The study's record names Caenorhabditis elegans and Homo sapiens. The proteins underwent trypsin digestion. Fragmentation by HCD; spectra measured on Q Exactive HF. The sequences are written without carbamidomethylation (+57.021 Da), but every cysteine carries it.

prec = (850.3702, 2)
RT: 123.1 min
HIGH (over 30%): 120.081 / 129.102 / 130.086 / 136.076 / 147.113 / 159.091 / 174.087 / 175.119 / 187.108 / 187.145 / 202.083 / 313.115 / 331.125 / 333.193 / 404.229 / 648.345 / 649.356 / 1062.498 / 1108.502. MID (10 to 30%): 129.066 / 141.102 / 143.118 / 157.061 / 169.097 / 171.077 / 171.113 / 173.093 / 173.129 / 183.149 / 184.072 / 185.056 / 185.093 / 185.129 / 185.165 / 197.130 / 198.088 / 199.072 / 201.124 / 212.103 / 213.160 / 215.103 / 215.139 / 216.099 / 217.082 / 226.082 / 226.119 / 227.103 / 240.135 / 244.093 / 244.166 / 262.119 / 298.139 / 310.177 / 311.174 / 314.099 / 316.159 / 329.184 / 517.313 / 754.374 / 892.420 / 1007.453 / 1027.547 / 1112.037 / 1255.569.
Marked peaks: 120.081 is imm(F); 129.102 is y1-H2O; 130.086 is y1-NH3; 147.113 is y1; 159.091 is imm(W); 174.087 is a2; 184.072 is b2-H2O; 185.056 is b2-NH3; 185.129 is internal-LA; 199.072 is internal-SE-H2O; 202.083 is b2; 216.099 is internal-EN-CO; 217.082 is internal-SE; 226.082 is internal-EN-H2O; 244.093 is internal-EN; 262.119 is internal-NF; 313.115 is b3-H2O; 314.099 is b3-NH3; 331.125 is b3; 333.193 is y2; 404.229 is y3; 517.313 is y4; 892.420 is y7; 1007.453 is y8; 1108.502 is y9; 1255.569 is y10
Proposed peptide: NSENFTDEDMLAWK
Probability correct: 0.99
Other possibilities: -
Mods: none
Chemical formula: C73H106N18O27S
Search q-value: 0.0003
Protein: Epoxide hydrolase 2 (ceeh-2, G5EDL5)
Protein positions: 234-247
Species: Caenorhabditis elegans
Observed mass: 1698.726 Da